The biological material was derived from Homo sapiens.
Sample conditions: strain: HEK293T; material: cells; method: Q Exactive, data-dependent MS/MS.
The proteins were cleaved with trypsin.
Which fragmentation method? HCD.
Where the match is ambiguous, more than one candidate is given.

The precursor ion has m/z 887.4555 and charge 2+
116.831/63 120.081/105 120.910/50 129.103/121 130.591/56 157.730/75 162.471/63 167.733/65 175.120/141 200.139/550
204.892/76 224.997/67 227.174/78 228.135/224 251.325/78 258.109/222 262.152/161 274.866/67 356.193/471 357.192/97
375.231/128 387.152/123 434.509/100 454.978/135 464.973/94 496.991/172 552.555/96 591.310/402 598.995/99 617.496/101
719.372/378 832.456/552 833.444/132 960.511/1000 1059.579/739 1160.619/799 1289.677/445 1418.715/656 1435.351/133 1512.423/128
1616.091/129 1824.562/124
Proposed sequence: NLQEQ[Deamidated]TVQLQSELSR
Est. probability: 0.99
Other candidates: none close
Mods: deamidation on Q5 | Chemical formula: C73H124N22O29 | Precursor mass error: +3.4 ppm | Share of listed intensity explained: 74% | Organism: Homo sapiens | Order taken from the database: N1-L2, S11-E12
Assignments: y8 (960.511) | y10 (1160.619) | y9 (1059.579) | y12 (1418.715) | y7 (832.456) | a2 (200.139) | b3 (356.193) | y11 (1289.677) | y5 (591.310) | y6 (719.372) | b2 (228.135) | int(QE) (258.109) | y2 (262.152) | y1 (175.120) | y3 (375.231) | int(QEQ[Deamidated]) (387.152)